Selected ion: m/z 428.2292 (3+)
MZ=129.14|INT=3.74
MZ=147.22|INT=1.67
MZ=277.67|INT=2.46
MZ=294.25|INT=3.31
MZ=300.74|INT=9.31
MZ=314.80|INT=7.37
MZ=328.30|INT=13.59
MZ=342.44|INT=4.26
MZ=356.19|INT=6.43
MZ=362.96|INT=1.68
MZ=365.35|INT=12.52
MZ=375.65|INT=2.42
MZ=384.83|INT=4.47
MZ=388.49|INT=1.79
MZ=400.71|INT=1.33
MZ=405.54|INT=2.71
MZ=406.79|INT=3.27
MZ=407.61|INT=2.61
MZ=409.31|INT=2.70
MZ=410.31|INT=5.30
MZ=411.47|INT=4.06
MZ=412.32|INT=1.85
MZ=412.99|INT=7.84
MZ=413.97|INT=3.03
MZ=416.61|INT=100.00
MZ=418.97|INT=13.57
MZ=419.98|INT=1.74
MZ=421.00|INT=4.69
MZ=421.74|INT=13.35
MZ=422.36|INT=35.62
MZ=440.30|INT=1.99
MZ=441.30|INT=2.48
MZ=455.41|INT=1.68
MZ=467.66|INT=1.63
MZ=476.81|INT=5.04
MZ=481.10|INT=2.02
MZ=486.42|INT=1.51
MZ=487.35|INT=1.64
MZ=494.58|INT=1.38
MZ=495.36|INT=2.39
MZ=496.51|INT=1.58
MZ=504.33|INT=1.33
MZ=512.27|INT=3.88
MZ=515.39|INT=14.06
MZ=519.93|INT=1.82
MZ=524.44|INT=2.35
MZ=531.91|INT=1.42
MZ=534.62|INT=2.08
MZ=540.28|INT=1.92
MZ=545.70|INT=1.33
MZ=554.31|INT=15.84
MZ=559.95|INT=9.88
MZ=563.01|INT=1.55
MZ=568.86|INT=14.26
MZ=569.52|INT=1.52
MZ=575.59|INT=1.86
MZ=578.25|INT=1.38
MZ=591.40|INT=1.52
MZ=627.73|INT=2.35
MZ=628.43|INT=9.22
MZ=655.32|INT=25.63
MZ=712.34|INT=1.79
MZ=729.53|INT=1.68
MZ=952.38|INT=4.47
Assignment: KLASDLTEMFK (very high)
Mods: none; Molecular formula: C57H95N13O18S; Calculated monoisotopic mass: 1281.6639 Da; Intensity explained: 42%; Backbone bonds with an ion: 4 of 10; Observed mass: 1281.666 Da; Stretches of unproven order: K1-D5, E8-M9, F10-K11
Peak labels:
MZ=129.14|INT=3.74 = y1-H2O
MZ=147.22|INT=1.67 = ?
MZ=277.67|INT=2.46 = y4(2+)
MZ=294.25|INT=3.31 = y2
MZ=300.74|INT=9.31 = ?
MZ=314.80|INT=7.37 = b6(2+)
MZ=328.30|INT=13.59 = y5(2+)
MZ=342.44|INT=4.26 = ?
MZ=356.19|INT=6.43 = ?
MZ=362.96|INT=1.68 = ?
MZ=365.35|INT=12.52 = b7(2+)
MZ=375.65|INT=2.42 = ?
MZ=384.83|INT=4.47 = y6(2+)
MZ=388.49|INT=1.79 = ?
MZ=400.71|INT=1.33 = ?
MZ=405.54|INT=2.71 = ?
MZ=406.79|INT=3.27 = ?
MZ=407.61|INT=2.61 = ?
MZ=409.31|INT=2.70 = ?
MZ=410.31|INT=5.30 = ?
MZ=411.47|INT=4.06 = ?
MZ=412.32|INT=1.85 = ?
MZ=412.99|INT=7.84 = ?
MZ=413.97|INT=3.03 = ?
MZ=416.61|INT=100.00 = ?
MZ=418.97|INT=13.57 = ?
MZ=419.98|INT=1.74 = ?
MZ=421.00|INT=4.69 = ?
MZ=421.74|INT=13.35 = ?
MZ=422.36|INT=35.62 = parent-H2O(3+)
MZ=440.30|INT=1.99 = ?
MZ=441.30|INT=2.48 = ?
MZ=455.41|INT=1.68 = ?
MZ=467.66|INT=1.63 = ?
MZ=476.81|INT=5.04 = y8-H2O(2+)
MZ=481.10|INT=2.02 = ?
MZ=486.42|INT=1.51 = ?
MZ=487.35|INT=1.64 = ?
MZ=494.58|INT=1.38 = ?
MZ=495.36|INT=2.39 = b9(2+)
MZ=496.51|INT=1.58 = ?
MZ=504.33|INT=1.33 = ?
MZ=512.27|INT=3.88 = ?
MZ=515.39|INT=14.06 = b5
MZ=519.93|INT=1.82 = ?
MZ=524.44|INT=2.35 = ?
MZ=531.91|INT=1.42 = ?
MZ=534.62|INT=2.08 = ?
MZ=540.28|INT=1.92 = ?
MZ=545.70|INT=1.33 = ?
MZ=554.31|INT=15.84 = y4
MZ=559.95|INT=9.88 = b10-H2O(2+)
MZ=563.01|INT=1.55 = ?
MZ=568.86|INT=14.26 = b10(2+) or y10-H2O(2+)
MZ=569.52|INT=1.52 = ?
MZ=575.59|INT=1.86 = ?
MZ=578.25|INT=1.38 = ?
MZ=591.40|INT=1.52 = ?
MZ=627.73|INT=2.35 = ?
MZ=628.43|INT=9.22 = b6
MZ=655.32|INT=25.63 = y5
MZ=712.34|INT=1.79 = ?
MZ=729.53|INT=1.68 = ?
MZ=952.38|INT=4.47 = ?

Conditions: Species in the dataset: Bathymodiolus thermophilus and Bathymodiolus azoricus. The sample: material: gill tissue. Digest: trypsin. MS2 resolution: low (0.5 m/z tolerance).